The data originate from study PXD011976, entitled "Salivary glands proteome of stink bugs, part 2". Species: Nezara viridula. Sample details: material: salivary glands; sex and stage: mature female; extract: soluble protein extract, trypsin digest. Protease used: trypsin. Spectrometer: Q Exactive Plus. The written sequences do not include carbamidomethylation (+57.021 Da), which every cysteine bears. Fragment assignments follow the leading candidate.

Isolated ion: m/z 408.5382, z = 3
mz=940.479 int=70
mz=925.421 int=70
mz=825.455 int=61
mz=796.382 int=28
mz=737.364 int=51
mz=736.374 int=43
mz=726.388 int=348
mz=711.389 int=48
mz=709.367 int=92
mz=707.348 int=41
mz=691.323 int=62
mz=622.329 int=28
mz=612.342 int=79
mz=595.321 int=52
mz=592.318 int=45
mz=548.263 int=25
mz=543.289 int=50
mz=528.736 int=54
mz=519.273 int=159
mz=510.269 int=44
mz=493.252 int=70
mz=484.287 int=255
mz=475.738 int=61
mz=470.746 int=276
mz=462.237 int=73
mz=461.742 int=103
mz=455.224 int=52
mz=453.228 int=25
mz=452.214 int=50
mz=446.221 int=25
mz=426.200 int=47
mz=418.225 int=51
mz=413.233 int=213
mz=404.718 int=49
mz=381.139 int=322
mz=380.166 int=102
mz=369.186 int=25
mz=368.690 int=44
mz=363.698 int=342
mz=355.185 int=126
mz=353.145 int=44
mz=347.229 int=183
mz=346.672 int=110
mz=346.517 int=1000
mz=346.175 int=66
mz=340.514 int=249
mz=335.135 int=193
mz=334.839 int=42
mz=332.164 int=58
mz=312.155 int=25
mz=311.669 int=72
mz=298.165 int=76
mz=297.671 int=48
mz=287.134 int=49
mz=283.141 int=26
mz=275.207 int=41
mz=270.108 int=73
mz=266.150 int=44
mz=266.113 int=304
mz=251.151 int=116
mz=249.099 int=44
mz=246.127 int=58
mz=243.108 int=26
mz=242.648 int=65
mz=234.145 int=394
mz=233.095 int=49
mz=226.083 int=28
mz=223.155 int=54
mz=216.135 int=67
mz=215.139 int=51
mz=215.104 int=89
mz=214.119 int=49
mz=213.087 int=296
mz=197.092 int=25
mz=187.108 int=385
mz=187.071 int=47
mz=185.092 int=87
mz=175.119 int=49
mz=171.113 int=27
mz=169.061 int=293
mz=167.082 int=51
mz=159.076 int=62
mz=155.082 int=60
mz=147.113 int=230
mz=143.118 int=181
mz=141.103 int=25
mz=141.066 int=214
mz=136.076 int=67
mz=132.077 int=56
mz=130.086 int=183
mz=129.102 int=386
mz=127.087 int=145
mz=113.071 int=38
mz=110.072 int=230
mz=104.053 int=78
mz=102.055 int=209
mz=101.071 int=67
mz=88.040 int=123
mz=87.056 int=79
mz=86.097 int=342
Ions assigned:
immonium L/I 86.097
immonium N 87.056
immonium D 88.040
immonium Q 101.071
a1 102.055
immonium H 110.072
int(GP-CO) 127.087
y1-H2O 129.102
y1-NH3 130.086
y1 147.113
int(GP) 155.082
a2 159.076
b2-H2O 169.061
int(PD-CO) 185.092
b2 187.071
int(DV-CO) 187.108
int(PD) 213.087
int(VN) 214.119
int(DV) 215.104
y2-H2O 216.135
int(HI-CO) 223.155
y2 234.145
y4 2+ 242.648
int(NQ) 243.108
int(HI) 251.151
b3-H2O 266.113
int(GPD) 270.108
y5-H2O 2+ 297.671
y5-NH3 2+ 298.165
int(PDV) 312.155
y9 3+ 346.517
y3 347.229
y6-NH3 2+ 355.185
y6 2+ 363.698
int(NQH) 380.166
b4-H2O 381.139
y7-NH3 2+ 404.718
y7 2+ 413.233
int(PDVN) 426.200
y8-H2O 2+ 461.742
y8-NH3 2+ 462.237
y8 2+ 470.746
y4 484.287
int(NQHI) 493.252
y9-H2O 2+ 510.269
y9 2+ 519.273
y5-NH3 595.321
y5 612.342
y6-NH3 709.367
y6 726.388
y7 825.455
y8 940.479
Putative peptide: EGPDVNQHISK
Match confidence: 99%
Molecular formula: C51H82N16O19; Calculated mass: 1222.5942 Da; Precursor mass error: -1.2 ppm; Intensity explained: 75%; Cleavages seen: 9 of 10; Protein: Nodal modulator 1 (NEZAVI_LOCUS14304, A0A9P0HQT9); Position in protein: 963-973; Neutral mass: 1222.593 Da